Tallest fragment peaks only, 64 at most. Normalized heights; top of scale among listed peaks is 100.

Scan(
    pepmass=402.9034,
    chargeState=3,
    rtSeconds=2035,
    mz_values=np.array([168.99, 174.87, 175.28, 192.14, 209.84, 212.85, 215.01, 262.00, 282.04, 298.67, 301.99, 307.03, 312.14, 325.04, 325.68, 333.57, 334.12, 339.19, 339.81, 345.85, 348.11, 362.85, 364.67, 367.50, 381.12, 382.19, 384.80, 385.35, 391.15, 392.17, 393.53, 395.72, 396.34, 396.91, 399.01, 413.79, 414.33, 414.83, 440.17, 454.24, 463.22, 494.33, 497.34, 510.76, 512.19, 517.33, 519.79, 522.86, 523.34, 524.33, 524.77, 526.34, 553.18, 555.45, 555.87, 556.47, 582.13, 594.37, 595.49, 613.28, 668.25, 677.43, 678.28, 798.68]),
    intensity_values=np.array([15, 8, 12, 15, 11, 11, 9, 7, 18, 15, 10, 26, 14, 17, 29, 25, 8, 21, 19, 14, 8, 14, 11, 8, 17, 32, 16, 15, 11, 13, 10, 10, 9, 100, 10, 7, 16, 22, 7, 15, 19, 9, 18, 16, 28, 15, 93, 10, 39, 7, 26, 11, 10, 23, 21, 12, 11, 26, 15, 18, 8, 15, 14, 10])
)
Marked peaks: {"precursor-H2O+++": 396.91, "b3-NH3+": 382.19, "b4+": 512.19, "y5+": 594.37, "b5+": 613.28, "b3-H2O+": 381.12, "y1+": 174.87, "y6++": 348.11}
Candidate: RLELTGSKFR
Probability correct: 0.90
Other candidates: none
Modified residues: none
Elemental formula: C53H91N17O15
Theoretical neutral mass: 1205.6881 Da
Precursor error: +0.3 ppm
Bonds covered: 3 of 9
Observed mass: 1205.688 Da
Stretches of unproven order: R1-L4, G6-F9

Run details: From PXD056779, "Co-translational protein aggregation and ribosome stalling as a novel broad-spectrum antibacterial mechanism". Derived from Escherichia coli. The sample: material: cells. Proteolytic enzyme: trypsin. Data were collected on LTQ Orbitrap Elite. Fragments were measured at unit resolution, so match them within 0.5 m/z.